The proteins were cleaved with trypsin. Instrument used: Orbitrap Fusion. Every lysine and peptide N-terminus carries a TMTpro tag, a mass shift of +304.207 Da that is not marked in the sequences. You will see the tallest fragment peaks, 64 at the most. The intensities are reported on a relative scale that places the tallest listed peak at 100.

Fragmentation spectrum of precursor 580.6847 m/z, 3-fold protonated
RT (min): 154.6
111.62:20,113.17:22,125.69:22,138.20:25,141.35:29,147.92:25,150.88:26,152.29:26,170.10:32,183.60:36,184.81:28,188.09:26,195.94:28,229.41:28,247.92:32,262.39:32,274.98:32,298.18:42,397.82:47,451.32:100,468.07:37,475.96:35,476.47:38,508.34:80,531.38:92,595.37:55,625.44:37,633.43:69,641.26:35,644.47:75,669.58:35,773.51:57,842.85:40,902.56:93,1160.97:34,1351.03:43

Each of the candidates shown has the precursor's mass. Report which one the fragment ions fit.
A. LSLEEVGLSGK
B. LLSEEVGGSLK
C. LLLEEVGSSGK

Best fit: C
Matched ions (b and y): 3 for A, 2 for B and 7 for C.

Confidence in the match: near certain
Interpreted peaks: 451.32 = y1+ | 508.34 = y2+ | 531.38 = b2+ | 595.37 = y3+ | 644.47 = b3+ | 773.51 = b4+ | 902.56 = b5+